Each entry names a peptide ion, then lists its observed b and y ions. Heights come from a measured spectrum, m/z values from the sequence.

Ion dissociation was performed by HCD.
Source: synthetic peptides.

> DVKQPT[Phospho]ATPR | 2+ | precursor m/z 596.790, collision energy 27
175.119  6 [y1],
215.103  9 [b2],
272.172  34 [y2],
343.198  39 [b3],
373.219  15 [y3],
425.695  8 [y7++],
444.257  19 [y4],
471.256  96 [b4],
489.742  81 [y8++],
539.276  85 [y9++],
722.323  100 [y6],
850.382  10 [y7],
921.408  8 [b8],
978.477  15 [y8]

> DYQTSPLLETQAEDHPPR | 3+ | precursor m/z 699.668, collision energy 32
175.119  11 [y1],
253.645  3 [y4++],
272.172  9 [y2],
279.098  32 [b2],
369.224  84 [y3],
407.156  18 [b3],
475.228  3 [y8++],
506.283  56 [y4],
508.204  8 [b4],
525.752  11 [y9++],
590.273  13 [y10++],
621.310  9 [y5],
646.815  33 [y11++],
703.357  12 [y12++],
750.353  14 [y6],
751.884  100 [y13++],
795.400  39 [y14++],
821.390  26 [y7],
845.923  42 [y15++],
909.953  8 [y16++],
949.449  14 [y8],
1050.496  30 [y9],
1179.539  32 [y10],
1292.623  19 [y11],
1405.707  5 [y12],
1502.760  4 [y13]

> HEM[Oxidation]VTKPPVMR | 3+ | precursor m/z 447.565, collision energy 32
175.119  19 [y1],
251.644  14 [y4++],
267.109  23 [b2],
300.170  78 [y5++],
306.159  4 [y2],
307.634  4 [b5++],
364.218  2 [y6++],
405.228  7 [y3],
414.144  14 [b3],
420.208  7 [b7++],
502.281  94 [y4],
513.213  17 [b4],
537.794  1 [y9++],
583.788  3 [b10++],
599.333  100 [y5],
602.315  3 [y10++],
614.260  12 [b5],
727.428  5 [y6],
742.355  5 [b6],
828.476  3 [y7],
927.544  2 [y8]

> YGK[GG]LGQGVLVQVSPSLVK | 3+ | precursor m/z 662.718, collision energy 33
147.113  12 [y1],
221.092  4 [b2],
246.181  12 [y2],
272.179  6 [y5++],
315.695  3 [y6++],
359.265  7 [y3],
381.201  3 [b6++],
409.711  6 [b7++],
429.258  4 [y8++],
446.297  5 [y4],
459.246  9 [b8++],
463.230  21 [b3],
478.792  3 [y9++],
515.788  6 [b9++],
543.350  69 [y5],
565.322  4 [b10++],
576.314  22 [b4],
629.351  1 [b11++],
630.382  100 [y6],
633.336  10 [b5],
729.451  95 [y7],
761.394  20 [b6],
818.416  30 [b7],
857.509  85 [y8],
917.484  64 [b8],
956.578  57 [y9],
1030.568  37 [b9],
1069.662  27 [y10],
1129.636  10 [b10],
1225.751  2 [y12],
1257.695  3 [b11]